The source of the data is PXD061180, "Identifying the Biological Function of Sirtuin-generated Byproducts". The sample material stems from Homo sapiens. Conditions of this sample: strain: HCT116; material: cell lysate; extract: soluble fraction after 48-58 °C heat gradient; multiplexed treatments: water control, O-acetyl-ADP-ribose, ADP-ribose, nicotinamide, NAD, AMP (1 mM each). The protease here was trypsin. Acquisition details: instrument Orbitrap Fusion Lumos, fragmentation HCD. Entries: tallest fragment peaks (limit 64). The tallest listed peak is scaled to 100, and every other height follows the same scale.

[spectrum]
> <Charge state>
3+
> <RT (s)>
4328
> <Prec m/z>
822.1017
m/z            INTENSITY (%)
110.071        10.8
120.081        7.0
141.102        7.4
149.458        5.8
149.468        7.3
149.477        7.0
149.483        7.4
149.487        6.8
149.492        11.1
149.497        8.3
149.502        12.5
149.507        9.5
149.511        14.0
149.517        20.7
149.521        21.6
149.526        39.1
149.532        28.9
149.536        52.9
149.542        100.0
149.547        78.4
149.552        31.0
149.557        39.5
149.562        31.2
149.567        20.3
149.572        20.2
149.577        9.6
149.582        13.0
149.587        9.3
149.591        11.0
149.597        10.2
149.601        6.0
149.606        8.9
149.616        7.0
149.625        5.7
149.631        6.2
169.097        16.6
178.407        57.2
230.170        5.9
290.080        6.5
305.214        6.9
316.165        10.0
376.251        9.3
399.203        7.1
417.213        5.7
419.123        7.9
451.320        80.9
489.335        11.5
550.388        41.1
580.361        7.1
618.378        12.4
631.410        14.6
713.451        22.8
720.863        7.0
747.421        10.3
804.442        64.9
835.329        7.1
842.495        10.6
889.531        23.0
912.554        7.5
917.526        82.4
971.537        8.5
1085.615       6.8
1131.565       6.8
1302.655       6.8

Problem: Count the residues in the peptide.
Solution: Length: 16 residues.

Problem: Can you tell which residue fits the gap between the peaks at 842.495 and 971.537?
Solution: Peak-to-peak difference 129.042; matches glutamate (E), residue mass 129.043.

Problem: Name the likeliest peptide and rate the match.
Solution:
- [+304.2071]-AIEEGIPAFTC[+57.0215]EEYVK[+304.2071] (0.99)

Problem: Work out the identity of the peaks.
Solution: {"b6": 917.526, "y1": 451.320, "b5": 804.442, "y2": 550.388, "a6": 889.531, "y3": 713.451, "b3": 618.378, "b2": 489.335, "y4": 842.495, "b4": 747.421, "int(PAF)": 316.165, "b1": 376.251, "y5": 971.537, "int(C[+57.0215]EE)": 419.123, "immonium F": 120.081, "whole tag": 305.214, "y6": 1131.565, "b8": 1085.615, "int(PAFT)": 417.213}

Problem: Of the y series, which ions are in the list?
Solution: y1, y2, y3, y4, y5 and y6.

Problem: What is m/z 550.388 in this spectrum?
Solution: The signal at m/z 550.388 corresponds to y2, namely the last 2 residues (VK), charge 1+.

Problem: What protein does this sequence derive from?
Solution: Exosome complex exonuclease RRP44 (DIS3, Q9Y2L1), residues 184 to 199.

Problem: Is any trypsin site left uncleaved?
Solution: Missed cleavages: none.